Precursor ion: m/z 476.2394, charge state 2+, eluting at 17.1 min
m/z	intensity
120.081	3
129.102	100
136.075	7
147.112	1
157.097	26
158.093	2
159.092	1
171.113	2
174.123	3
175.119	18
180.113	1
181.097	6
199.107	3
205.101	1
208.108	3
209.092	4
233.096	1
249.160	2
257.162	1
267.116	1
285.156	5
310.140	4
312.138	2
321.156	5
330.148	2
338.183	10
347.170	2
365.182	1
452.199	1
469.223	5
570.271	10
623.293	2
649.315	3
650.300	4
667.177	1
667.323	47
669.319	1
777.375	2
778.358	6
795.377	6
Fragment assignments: 129.102: a2, 136.075: immonium Y, 157.097: b2, 158.093: y1-NH3, 171.113: internal-PT-CO, 175.119: y1, 181.097: internal-PT-H2O, 199.107: internal-PT, 205.101: internal-TM-CO, 233.096: internal-TM, 257.162: a3, 285.156: b3, 312.138: internal-PTM-H2O, 321.156: y2-NH3, 330.148: internal-PTM, 338.183: y2, 365.182: b4-NH3, 452.199: y3-NH3, 469.223: y3, 570.271: y4, 649.315: y5-H2O, 650.300: y5-NH3, 667.323: y5, 778.358: y6-NH3, 795.377: y6
Match: GVQPTMYR
Probability: 99%
Share of listed intensity explained: 89% | Bonds covered: 6 of 7 | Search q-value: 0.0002 | Stretches of unproven order: G1-V2

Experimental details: The peptides result from digestion with trypsin. Instrument: Q Exactive HF (fragmentation by HCD).